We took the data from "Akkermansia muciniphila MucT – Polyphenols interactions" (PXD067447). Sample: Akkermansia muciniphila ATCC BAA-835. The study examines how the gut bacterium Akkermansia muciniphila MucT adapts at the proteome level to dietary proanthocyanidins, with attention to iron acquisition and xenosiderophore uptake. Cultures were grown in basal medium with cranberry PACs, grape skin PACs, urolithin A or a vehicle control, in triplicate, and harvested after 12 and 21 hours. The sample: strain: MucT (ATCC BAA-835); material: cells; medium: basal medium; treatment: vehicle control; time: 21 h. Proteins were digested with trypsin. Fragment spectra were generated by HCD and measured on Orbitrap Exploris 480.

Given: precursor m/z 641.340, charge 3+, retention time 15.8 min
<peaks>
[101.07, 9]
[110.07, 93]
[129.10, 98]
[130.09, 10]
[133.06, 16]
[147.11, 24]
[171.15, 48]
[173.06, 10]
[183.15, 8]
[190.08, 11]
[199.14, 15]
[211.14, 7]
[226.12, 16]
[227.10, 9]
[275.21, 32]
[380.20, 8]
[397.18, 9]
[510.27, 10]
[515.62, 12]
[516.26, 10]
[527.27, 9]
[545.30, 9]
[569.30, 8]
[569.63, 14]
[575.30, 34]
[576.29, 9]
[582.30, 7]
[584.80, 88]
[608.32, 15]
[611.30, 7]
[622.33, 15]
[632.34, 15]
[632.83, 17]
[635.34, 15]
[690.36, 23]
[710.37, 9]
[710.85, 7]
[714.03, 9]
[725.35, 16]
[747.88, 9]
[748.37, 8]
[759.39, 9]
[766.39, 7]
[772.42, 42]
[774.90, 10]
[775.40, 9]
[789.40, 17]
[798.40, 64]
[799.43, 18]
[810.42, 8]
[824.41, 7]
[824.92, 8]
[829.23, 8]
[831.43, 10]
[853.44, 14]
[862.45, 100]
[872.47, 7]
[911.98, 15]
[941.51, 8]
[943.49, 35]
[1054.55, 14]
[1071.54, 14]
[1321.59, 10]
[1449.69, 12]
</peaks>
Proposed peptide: VVKTDDRFTEVEIDKK
Match probability: 90%
Competing matches: none
Formula: C84H140N22O29 | Matched intensity: 43% | Neutral mass: 1920.998 Da | Order taken from the database: D6-D14
Annotation:
y1 147.11
y2 275.21
y11++ 690.36
y12++ 747.88
y13++ 798.40
y14++ 862.45
y14+++ 575.30
y15++ 911.98
y15+++ 608.32
b2 199.14
y1-H2O 129.10
y1-NH3 130.09
y13-H2O++ 789.40
y14-H2O++ 853.44
a2 171.15
precursor-H2O+++ 635.34